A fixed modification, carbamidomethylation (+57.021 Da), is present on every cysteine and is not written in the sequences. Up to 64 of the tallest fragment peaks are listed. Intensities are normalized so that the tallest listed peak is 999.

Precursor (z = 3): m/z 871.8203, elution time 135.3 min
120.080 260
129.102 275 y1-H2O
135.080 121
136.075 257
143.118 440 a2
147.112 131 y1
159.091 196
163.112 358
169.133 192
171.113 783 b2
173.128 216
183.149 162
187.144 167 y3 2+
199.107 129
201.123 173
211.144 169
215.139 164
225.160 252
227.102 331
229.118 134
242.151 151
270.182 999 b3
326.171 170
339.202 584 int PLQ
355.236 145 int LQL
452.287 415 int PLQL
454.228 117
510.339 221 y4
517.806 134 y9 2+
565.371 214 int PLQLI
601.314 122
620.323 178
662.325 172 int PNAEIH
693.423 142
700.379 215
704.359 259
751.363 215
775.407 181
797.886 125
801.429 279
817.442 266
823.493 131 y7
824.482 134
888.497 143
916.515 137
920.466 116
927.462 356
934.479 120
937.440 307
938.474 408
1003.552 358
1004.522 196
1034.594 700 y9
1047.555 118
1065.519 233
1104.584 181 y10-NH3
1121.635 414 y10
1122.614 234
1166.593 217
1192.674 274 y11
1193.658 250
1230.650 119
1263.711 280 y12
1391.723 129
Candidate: AVVMPLQLIQEQAASPNAEIHILK - strong, 90%
Molecular formula: C117H197N31O34S
Share of listed intensity explained: 42%
Protein match: Kinesin-like protein KIF22 (KIF22, Q14807)
Position in protein: 529-552
Observed mass: 2612.439 Da
Order not shown by the fragments: A1-V2, M4-Q12, P16-N17, A18-I20

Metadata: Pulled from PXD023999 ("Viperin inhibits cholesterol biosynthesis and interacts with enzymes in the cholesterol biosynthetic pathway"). The sample was obtained from Homo sapiens. Experimental condition: strain: HEK293T; material: cells; genotype: 3x-FLAG empty vector; treatment: anti-FLAG pull-down; extract: anti-FLAG immunoprecipitation. Protein cleavage by trypsin. Mass spectrometer Orbitrap Fusion, fragmentation HCD.